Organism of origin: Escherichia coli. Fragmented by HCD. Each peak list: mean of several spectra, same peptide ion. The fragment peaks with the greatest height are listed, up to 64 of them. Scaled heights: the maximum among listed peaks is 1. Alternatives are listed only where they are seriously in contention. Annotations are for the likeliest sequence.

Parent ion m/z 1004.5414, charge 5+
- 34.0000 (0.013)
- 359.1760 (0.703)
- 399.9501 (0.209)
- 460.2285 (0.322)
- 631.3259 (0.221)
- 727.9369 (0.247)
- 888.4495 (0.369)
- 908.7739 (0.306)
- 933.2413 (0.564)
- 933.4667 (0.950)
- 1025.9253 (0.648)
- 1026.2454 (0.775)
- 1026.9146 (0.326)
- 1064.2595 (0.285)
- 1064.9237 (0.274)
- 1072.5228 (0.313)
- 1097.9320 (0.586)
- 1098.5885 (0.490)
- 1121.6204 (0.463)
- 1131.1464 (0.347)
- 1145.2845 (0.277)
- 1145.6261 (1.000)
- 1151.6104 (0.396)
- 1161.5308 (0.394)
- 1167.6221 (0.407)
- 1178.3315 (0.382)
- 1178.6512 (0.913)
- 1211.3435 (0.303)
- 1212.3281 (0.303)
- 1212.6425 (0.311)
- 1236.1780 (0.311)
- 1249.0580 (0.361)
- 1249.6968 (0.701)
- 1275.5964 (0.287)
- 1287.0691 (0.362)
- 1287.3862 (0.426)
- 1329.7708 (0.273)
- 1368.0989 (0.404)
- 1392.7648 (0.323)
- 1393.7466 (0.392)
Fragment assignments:
1025.9253  y27+++
1064.2595  y28+++ +D
1097.9320  y29+++ +T
1121.6204  y30+++ +A
1145.2845  y31+++ +A
1178.3315  y32+++ +V
1211.3435  y33+++ +V
1249.0580  y34+++ +L
359.1760  b3 +NMI
460.2285  b4 +T
1161.5308  b12
1026.2454  y27+++ M+1
1145.6261  y31+++ M+1
1178.6512  y32+++ M+1
Call: NMITGAAQMDGAILVVAATDGPMPQTREHILLGRQVGVPYIIVFLNK (low, 60%); else other (low, 40%)